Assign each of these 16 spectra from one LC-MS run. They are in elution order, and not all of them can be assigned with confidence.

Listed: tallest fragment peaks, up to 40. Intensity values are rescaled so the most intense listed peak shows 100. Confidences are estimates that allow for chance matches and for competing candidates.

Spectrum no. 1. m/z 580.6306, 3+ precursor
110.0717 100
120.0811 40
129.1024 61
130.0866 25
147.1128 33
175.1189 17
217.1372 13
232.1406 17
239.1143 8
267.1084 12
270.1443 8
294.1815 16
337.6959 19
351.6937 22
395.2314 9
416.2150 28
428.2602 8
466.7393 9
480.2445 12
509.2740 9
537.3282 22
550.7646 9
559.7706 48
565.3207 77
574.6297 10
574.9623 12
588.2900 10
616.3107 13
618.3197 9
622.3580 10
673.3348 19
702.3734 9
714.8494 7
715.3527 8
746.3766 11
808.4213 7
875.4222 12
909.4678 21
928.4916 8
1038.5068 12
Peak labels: 147.1128 y1 +K; 294.1815 y2 +F; 395.2314 y3 +T; 509.2740 y4 +N; 622.3580 y5 +I; 808.4213 y7 +AD; 909.4678 y8 +T; 1038.5068 y9 +E; 588.2900 y10^2 +H; 428.2602 b4; 565.3207 b5 +H; 702.3734 b6 +H; 351.6937 b6^2; 416.2150 b7^2 +E; 466.7393 b8^2 +T; 559.7706 b10^2 +AD; 616.3107 b11^2 +I; 673.3348 b12^2 +N; 129.1024 y1-H2O; 130.0866 y1-NH3; 550.7646 b10-H2O^2; 714.8494 b13-H2O^2; 537.3282 a5; 574.6297 parent-H2O^3; 574.9623 parent-NH3^3; 239.1143 internal-HE-CO; 267.1084 internal-HE; 110.0717 imm(H); 120.0811 imm(F); 715.3527 b13-H2O^2+i
Sequences that fit:
* RLTGHHETADINTFK (0.99)
Theoretical neutral mass: 1738.8751 Da
Precursor error: -2.9 ppm
Explained intensity: 84%
Backbone bonds with an ion: 10 of 14
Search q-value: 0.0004
Residues the ladder does not order: R1-G4, A9-D10

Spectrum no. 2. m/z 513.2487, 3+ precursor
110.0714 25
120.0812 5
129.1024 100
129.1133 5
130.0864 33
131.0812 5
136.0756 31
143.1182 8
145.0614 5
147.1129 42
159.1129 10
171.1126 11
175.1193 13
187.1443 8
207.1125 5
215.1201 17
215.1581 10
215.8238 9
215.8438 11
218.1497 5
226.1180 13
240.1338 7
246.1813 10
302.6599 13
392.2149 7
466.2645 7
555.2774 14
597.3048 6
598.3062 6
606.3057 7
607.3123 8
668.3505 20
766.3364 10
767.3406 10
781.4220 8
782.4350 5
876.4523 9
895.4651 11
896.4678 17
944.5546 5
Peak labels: 147.1129 y1 +K; 218.1497 y2 +A; 392.2149 y4 +SS; 555.2774 y5 +Y; 876.4523 y8 +AHI; 171.1126 b2 +LG; 129.1024 y1-H2O; 130.0864 y1-NH3; 240.1338 b3-H2O; 143.1182 a2; 110.0714 imm(H); 136.0756 imm(Y)
Sequences that fit:
* LGSM[+15.9949]QEAHIYSSAK (0.99)
Theoretical neutral mass: 1536.7242 Da
Precursor error: +0.0 ppm
Explained intensity: 53%
Backbone bonds with an ion: 6 of 13
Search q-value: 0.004
Residues the ladder does not order: L1-G2, S3-E6, A7-I9
Probable second peptide in the scan: KNIAMGYVK (2+), giving 246.1813 y2; 466.2645 y4; 597.3048 y5; 781.4220 y7; 895.4651 y8

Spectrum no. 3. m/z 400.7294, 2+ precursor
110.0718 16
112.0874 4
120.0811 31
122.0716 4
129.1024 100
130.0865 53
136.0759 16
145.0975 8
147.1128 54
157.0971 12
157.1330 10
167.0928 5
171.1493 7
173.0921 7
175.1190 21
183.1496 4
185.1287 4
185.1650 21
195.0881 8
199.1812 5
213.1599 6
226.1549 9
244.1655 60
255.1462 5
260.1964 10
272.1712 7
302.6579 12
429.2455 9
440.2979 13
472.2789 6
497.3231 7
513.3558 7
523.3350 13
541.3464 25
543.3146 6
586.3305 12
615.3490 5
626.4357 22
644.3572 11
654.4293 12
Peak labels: 147.1128 y1 +K; 244.1655 y2 +P; 472.2789 y4 +LD; 543.3146 y5 +A; 644.3572 y6 +T; 157.0971 b2 +GV; 130.0865 y1-NH3; 226.1549 y2-H2O; 129.1024 a2; 145.0975 internal-TA-CO; 157.1330 internal-AL-CO; 173.0921 internal-TA; 185.1287 internal-AL
Sequences that fit:
* GVTALDPK (0.98)
Theoretical neutral mass: 799.4440 Da
Precursor error: +0.3 ppm
Explained intensity: 53%
Backbone bonds with an ion: 5 of 7
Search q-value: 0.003
Residues the ladder does not order: G1-V2, L5-D6

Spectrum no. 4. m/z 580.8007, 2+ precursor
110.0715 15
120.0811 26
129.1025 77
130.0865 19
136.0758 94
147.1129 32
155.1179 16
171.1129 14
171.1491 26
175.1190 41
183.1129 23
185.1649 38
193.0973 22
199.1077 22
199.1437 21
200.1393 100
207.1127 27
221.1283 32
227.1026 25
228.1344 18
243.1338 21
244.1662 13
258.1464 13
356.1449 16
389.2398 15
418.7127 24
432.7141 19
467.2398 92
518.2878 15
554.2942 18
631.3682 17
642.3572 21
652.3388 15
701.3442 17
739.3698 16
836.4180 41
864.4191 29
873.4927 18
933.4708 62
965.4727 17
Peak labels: 147.1129 y1 +K; 652.3388 y6; 739.3698 y7 +S; 836.4180 y8 +P; 418.7127 y8^2; 933.4708 y9 +P; 467.2398 y9^2; 228.1344 b2 +NL; 129.1025 y1-H2O; 130.0865 y1-NH3; 200.1393 a2
Sequences that fit:
* NLPPSMISSSK (0.90)
Theoretical neutral mass: 1159.5907 Da
Precursor error: -3.3 ppm
Explained intensity: 42%
Backbone bonds with an ion: 5 of 10
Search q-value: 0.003
Residues the ladder does not order: N1-L2, M6-S10

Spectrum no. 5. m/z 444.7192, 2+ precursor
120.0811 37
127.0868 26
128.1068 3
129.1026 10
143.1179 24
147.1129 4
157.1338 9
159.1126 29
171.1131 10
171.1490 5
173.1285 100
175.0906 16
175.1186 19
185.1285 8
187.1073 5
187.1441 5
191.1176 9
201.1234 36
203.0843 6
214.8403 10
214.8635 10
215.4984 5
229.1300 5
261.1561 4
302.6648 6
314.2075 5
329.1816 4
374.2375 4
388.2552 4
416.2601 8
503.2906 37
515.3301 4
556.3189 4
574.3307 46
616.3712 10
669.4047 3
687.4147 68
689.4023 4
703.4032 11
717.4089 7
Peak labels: 147.1129 y1 +K; 129.1026 y1-H2O; 191.1176 a2; 120.0811 imm(F)
Sequences that fit:
* FAYC[+57.0215]LSK (0.60)
* something unlisted (0.40)

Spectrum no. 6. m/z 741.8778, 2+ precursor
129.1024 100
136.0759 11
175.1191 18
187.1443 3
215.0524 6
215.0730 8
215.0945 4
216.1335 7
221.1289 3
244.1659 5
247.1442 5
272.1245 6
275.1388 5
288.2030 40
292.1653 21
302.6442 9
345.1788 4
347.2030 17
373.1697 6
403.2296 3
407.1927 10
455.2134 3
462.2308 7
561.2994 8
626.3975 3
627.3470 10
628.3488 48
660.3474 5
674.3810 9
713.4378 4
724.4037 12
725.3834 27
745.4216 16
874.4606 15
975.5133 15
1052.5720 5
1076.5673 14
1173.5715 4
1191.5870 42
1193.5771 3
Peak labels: 175.1191 y1 +R; 347.2030 y3 +AT; 462.2308 y4 +D; 561.2994 y5 +V; 674.3810 y6 +L; 745.4216 y7 +A; 874.4606 y8 +E; 975.5133 y9 +T; 1076.5673 y10 +T; 1191.5870 y11 +D; 660.3474 y12^2 +K; 292.1653 b2 +YK; 407.1927 b3 +D; 1173.5715 y11-H2O; 275.1388 b2-NH3; 345.1788 internal-KDT; 136.0759 imm(Y)
Sequences that fit:
* YKDTTEALVDATR (0.98)
Theoretical neutral mass: 1481.7362 Da
Precursor error: +3.3 ppm
Explained intensity: 41%
Backbone bonds with an ion: 11 of 12
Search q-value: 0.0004
Residues the ladder does not order: A11-T12

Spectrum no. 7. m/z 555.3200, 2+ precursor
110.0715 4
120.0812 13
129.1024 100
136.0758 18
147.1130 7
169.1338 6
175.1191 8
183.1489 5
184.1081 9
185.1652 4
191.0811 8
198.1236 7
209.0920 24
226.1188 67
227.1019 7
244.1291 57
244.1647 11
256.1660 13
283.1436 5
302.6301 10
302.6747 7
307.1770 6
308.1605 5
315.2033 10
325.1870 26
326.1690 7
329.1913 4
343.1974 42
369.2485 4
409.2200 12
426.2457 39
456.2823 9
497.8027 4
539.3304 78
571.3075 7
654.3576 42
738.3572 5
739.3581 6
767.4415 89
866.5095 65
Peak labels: 175.1191 y1 +R; 329.1913 y3 +GP; 426.2457 y4 +P; 539.3304 y5 +L; 654.3576 y6 +D; 767.4415 y7 +L; 866.5095 y8 +V; 497.8027 y9^2 +K; 244.1291 b2 +DK; 343.1974 b3 +V; 456.2823 b4 +L; 571.3075 b5 +D; 409.2200 y4-NH3; 226.1188 b2-H2O; 227.1019 b2-NH3; 325.1870 b3-H2O; 326.1690 b3-NH3; 315.2033 a3
Sequences that fit:
* DKVLDLPGPR (0.99)
Theoretical neutral mass: 1108.6241 Da
Precursor error: +1.3 ppm
Explained intensity: 68%
Backbone bonds with an ion: 8 of 9
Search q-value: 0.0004
Residues the ladder does not order: G8-P9

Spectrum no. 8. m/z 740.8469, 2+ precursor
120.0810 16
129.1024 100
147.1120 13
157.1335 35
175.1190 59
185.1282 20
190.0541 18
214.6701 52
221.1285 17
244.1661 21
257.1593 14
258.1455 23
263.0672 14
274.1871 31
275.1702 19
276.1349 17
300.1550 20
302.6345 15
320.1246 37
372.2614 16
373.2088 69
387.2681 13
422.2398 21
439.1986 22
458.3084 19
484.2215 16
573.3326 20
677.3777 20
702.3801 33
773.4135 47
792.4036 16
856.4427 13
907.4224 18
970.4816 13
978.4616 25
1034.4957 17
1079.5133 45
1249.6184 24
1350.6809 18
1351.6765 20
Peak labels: 175.1190 y1 +R; 274.1871 y2 +V; 387.2681 y3 +I; 458.3084 y4 +A; 573.3326 y5 +D; 702.3801 y6 +E; 773.4135 y7 +A; 1034.4957 y9 +NM[+15.9949]; 185.1282 b2 +AL; 300.1550 b3 +D; 257.1593 y2-NH3; 157.1335 a2
Sequences that fit:
* ALDM[+15.9949]NM[+15.9949]AEDAIVR (0.99)
Theoretical neutral mass: 1479.6698 Da
Precursor error: +6.4 ppm
Explained intensity: 31%
Backbone bonds with an ion: 10 of 12
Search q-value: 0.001
Residues the ladder does not order: A1-L2, N5-M6

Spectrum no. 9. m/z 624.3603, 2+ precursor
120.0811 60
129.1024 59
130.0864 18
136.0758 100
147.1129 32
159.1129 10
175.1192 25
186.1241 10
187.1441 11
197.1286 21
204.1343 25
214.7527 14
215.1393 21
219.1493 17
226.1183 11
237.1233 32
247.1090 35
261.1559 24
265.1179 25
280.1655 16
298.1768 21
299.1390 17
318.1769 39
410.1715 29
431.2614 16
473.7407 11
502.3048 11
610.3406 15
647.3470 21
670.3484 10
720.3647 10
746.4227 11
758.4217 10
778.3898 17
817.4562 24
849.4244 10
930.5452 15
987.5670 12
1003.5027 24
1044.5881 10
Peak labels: 147.1129 y1 +K; 204.1343 y2 +G; 261.1559 y3 +G; 318.1769 y4 +G; 431.2614 y5 +L; 502.3048 y6 +A; 746.4227 b6; 817.4562 b7 +A; 930.5452 b8 +L; 987.5670 b9 +G; 1044.5881 b10 +G; 129.1024 y1-H2O; 130.0864 y1-NH3; 186.1241 y2-H2O; 120.0811 imm(F)
Sequences that fit:
* FRETVLALGGGK (0.99)
Theoretical neutral mass: 1246.7034 Da
Precursor error: +2.1 ppm
Explained intensity: 41%
Backbone bonds with an ion: 6 of 11
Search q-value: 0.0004
Residues the ladder does not order: F1-L6
Probable second peptide in the scan: VFGPAMSTNVAR (2+), giving 175.1192 y1; 647.3470 y6; 778.3898 y7; 849.4244 y8; 1003.5027 y10

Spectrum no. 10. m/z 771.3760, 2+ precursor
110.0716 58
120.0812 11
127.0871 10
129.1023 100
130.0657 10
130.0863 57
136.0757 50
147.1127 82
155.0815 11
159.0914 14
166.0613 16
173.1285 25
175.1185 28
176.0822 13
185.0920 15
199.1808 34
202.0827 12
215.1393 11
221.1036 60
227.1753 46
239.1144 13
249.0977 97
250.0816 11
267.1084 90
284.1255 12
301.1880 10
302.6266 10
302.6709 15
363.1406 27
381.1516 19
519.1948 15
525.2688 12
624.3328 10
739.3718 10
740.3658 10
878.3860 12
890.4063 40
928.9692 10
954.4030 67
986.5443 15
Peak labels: 175.1185 y1 +R; 954.4030 y8; 227.1753 b2 +LI; 890.4063 y8-CH4SO; 199.1808 a2; 739.3718 parent-CH4SO^2
Sequences that fit:
* LILTM[+15.9949]PTSM[+15.9949]SMER (0.50)
* LILTM[+15.9949]PTSMSM[+15.9949]ER (0.40)
Too few site-determining ions to place the modification firmly.

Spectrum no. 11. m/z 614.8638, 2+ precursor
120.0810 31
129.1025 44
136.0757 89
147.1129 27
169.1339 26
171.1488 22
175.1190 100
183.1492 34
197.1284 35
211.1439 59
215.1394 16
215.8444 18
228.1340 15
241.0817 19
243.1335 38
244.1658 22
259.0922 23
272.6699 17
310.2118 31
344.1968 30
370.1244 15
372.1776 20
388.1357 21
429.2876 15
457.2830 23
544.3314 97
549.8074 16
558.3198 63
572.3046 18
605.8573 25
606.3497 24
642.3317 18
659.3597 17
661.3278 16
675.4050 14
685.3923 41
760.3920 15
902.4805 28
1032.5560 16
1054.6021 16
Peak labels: 175.1190 y1 +R; 544.3314 y5; 272.6699 y5^2; 659.3597 y6 +D; 558.3198 y10^2; 211.1439 b2 +LP; 310.2118 b3 +V; 457.2830 b4 +F; 685.3923 b6 +LD; 1054.6021 b10; 642.3317 y6-NH3; 902.4805 y8-NH3; 549.8074 y10-NH3^2; 183.1492 a2; 429.2876 a4; 605.8573 parent-H2O^2; 606.3497 parent-NH3^2; 169.1339 internal-PV-CO; 197.1284 internal-PV; 344.1968 internal-PVF; 572.3046 internal-PVFLD; 120.0810 imm(F)
Sequences that fit:
* LPVFLDGGVRR (0.50)
* IPVFLDGGVRR (0.50)
Leucine and isoleucine cannot be told apart here.

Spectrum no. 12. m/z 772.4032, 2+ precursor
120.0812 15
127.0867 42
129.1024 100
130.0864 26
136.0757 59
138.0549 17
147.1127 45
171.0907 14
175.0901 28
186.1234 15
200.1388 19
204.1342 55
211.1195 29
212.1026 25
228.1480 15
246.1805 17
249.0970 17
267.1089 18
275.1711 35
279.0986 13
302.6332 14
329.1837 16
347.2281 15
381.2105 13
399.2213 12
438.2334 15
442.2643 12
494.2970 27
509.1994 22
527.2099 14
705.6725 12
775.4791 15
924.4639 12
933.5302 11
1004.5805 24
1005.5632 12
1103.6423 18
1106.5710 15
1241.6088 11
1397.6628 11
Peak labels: 147.1127 y1 +K; 204.1342 y2 +G; 275.1711 y3 +A; 438.2334 y4 +Y; 228.1480 b2 +AR; 1106.5710 b10; 1397.6628 b13 +YAG; 129.1024 y1-H2O; 130.0864 y1-NH3; 186.1234 y2-H2O; 211.1195 b2-NH3; 120.0812 imm(F); 136.0757 imm(Y)
Sequences that fit:
* ARPFFLTGESYAGK (0.90)
Theoretical neutral mass: 1542.7831 Da
Precursor error: +5.7 ppm
Explained intensity: 48%
Backbone bonds with an ion: 5 of 13
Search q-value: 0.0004
Residues the ladder does not order: A1-R2, P3-S10

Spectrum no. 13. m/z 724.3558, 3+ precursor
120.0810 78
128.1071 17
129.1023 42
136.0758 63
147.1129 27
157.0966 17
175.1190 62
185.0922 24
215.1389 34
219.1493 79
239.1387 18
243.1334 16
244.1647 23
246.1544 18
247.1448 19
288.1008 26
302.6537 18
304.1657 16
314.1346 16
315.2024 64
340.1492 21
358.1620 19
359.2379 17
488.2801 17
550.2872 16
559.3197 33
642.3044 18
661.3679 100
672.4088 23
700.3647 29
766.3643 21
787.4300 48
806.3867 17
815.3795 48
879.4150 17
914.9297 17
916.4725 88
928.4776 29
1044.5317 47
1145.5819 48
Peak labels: 147.1129 y1 +K; 315.2024 y3 +PA; 806.3867 y15^2; 642.3044 y18^3 +PSE; 247.1448 b2 +FV; 129.1023 y1-H2O; 219.1493 a2; 314.1346 internal-PSE; 120.0810 imm(F)
Sequences that fit:
* FVPSEFGNDVDHVNAVEPAK (0.60)
* something unlisted (0.40)

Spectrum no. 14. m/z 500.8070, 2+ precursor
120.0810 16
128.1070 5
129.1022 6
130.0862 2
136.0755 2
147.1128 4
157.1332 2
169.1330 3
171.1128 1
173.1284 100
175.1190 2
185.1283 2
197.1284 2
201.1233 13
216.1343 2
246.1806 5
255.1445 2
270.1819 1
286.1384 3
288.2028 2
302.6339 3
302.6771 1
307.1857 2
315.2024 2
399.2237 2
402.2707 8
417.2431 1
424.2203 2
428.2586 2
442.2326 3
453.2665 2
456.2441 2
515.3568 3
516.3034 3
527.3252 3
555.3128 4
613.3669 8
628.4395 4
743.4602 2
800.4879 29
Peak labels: 147.1128 y1 +K; 246.1806 y2 +V; 402.2707 y4 +GV; 515.3568 y5 +I; 628.4395 y6 +L; 743.4602 y7 +D; 800.4879 y8 +G; 201.1233 b2 +SI; 129.1022 y1-H2O; 130.0862 y1-NH3; 173.1284 a2; 171.1128 internal-IG; 270.1819 internal-IGV; 286.1384 internal-IGD; 399.2237 internal-IGDL
Sequences that fit:
* SIGDLIGVVK (0.99)
Theoretical neutral mass: 999.5964 Da
Precursor error: +3.0 ppm
Explained intensity: 71%
Backbone bonds with an ion: 7 of 9
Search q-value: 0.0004
Residues the ladder does not order: S1-I2, G7-V8

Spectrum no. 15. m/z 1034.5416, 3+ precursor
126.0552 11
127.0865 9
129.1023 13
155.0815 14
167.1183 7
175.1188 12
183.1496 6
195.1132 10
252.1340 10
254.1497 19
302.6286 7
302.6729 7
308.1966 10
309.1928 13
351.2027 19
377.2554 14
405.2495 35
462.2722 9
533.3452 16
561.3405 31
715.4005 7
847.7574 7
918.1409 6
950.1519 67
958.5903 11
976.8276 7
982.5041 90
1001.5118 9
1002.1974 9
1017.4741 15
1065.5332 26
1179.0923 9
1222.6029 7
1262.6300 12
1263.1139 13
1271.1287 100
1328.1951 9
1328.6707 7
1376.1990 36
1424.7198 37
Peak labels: 175.1188 y1 +R; 958.5903 y8; 715.4005 y12^2; 1065.5332 y19^2; 1179.0923 y22^2 +GGL; 1222.6029 y23^2 +S; 1271.1287 y24^2 +P; 1376.1990 y26^2 +PL; 1424.7198 y27^2 +P; 950.1519 y27^3; 982.5041 y28^3 +P; 1001.5118 y29^3 +G; 254.1497 b3 +VGP; 351.2027 b4 +P; 561.3405 b6 +PL; 1262.6300 y24-NH3^2; 129.1023 a2; 533.3452 a6; 127.0865 internal-GP-CO; 155.0815 internal-GP; 167.1183 internal-PP-CO; 195.1132 internal-PP; 252.1340 internal-GPP; 308.1966 internal-PPL; 405.2495 internal-PPPL
Sequences that fit:
* VGPPPLPSGGLPGTENSDEARDFALPLKNR (0.90)
Theoretical neutral mass: 3100.5942 Da
Precursor error: +2.8 ppm
Explained intensity: 81%
Backbone bonds with an ion: 11 of 29
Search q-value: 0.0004
Residues the ladder does not order: P5-L6, G9-L11, P12-D18, E19-D22, F23-N29

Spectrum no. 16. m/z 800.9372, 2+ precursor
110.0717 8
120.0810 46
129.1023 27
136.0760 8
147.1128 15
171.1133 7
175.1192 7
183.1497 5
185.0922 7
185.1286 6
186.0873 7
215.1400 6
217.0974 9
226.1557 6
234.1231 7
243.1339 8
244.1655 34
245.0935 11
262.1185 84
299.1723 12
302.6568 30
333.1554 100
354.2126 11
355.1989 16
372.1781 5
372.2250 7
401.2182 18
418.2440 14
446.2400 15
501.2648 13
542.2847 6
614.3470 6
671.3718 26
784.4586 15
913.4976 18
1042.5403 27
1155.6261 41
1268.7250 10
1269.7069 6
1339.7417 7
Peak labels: 147.1128 y1 +K; 244.1655 y2 +P; 372.2250 y3 +Q; 501.2648 y4 +E; 614.3470 y5 +I; 671.3718 y6 +G; 784.4586 y7 +L; 913.4976 y8 +E; 1042.5403 y9 +E; 1155.6261 y10 +L; 1339.7417 y12 +AI; 262.1185 b2 +FN; 333.1554 b3 +A; 446.2400 b4 +I; 129.1023 y1-H2O; 226.1557 y2-H2O; 354.2126 y3-H2O; 355.1989 y3-NH3; 245.0935 b2-NH3; 234.1231 a2; 418.2440 a4; 171.1133 internal-LG; 185.1286 internal-AI; 186.0873 internal-NA; 215.1400 internal-LE-CO; 243.1339 internal-LE; 299.1723 internal-NAI; 372.1781 internal-LEE; 120.0810 imm(F)
Sequences that fit:
* FNAILEELGIEQPK (0.99)
Theoretical neutral mass: 1599.8508 Da
Precursor error: +5.6 ppm
Explained intensity: 84%
Backbone bonds with an ion: 12 of 13
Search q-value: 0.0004
Residues the ladder does not order: F1-N2

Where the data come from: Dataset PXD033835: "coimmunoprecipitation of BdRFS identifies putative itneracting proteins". Sample origin: Brachypodium distachyon. Sample conditions: material: leaf; health: healthy; extract: co-immunoprecipitation eluate, in-gel trypsin digest. Proteins were proteolysed with trypsin. Peptides were fragmented with HCD and the spectra were recorded on Q Exactive HF.